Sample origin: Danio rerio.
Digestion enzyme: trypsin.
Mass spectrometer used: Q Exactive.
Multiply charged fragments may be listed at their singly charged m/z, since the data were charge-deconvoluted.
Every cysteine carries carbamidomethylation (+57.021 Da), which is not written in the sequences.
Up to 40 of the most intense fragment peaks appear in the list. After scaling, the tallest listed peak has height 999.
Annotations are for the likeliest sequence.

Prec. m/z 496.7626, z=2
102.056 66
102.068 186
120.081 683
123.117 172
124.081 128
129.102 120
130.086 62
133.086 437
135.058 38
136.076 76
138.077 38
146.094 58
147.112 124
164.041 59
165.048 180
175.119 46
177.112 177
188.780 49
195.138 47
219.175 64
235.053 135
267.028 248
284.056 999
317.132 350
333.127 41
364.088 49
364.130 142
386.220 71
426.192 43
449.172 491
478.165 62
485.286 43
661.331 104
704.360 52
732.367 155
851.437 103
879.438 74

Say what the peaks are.
- 147.11: y(1)
- 661.33: y(5)
- 879.44: y(7)
- 732.37: b(6)
- 129.10: y(1)-H2O
- 130.09: y(1)-NH3
- 102.06: immonium E
- 120.08: immonium F

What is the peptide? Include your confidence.
IFAERDNK (highly likely)

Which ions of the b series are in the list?
b6.

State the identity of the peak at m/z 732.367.
Identity of m/z 732.367: b(6) - the first 6 residues (IFAERD), charge 1+.

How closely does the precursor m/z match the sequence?
The m/z calculates to 496.7616, so the error is +2.0 ppm.